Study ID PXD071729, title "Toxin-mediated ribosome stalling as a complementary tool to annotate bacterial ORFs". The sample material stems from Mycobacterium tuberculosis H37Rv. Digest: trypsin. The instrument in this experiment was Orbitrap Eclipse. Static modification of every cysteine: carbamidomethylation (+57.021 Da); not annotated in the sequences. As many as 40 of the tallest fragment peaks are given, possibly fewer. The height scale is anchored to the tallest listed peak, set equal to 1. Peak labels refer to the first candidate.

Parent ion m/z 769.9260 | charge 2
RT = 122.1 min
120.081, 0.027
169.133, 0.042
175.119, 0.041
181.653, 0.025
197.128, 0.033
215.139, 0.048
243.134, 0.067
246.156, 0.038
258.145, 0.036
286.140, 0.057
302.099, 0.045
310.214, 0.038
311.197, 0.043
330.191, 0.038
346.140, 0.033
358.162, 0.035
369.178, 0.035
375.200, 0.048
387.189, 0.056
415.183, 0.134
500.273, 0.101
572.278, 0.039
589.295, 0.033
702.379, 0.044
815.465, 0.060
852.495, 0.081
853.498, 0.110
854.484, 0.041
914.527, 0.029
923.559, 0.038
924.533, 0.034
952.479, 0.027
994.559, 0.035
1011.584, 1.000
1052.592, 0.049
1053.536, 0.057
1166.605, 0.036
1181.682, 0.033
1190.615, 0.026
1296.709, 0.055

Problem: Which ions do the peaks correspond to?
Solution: 175.12 -> y1, 246.16 -> y2, 375.20 -> y3, 589.30 -> y5, 702.38 -> y6, 815.47 -> y7, 914.53 -> y8, 1011.58 -> y9, 1181.68 -> y11, 1296.71 -> y12, 243.13 -> b2, 358.16 -> b3, 415.18 -> b4, 994.56 -> y9-NH3, 215.14 -> a2, 387.19 -> a4, 169.13 -> internal PV-CO, 197.13 -> internal PV, 286.14 -> internal DGI, 302.10 -> internal EDG, 310.21 -> internal IPV

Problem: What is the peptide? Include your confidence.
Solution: IEDGIPVLLVDEAR
How sure: 99%

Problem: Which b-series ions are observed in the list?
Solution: b2, b3 and b4.

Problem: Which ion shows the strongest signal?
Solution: Assignment for m/z 1011.584: y9, i.e. the last 9 residues (PVLLVDEAR), charge 1+.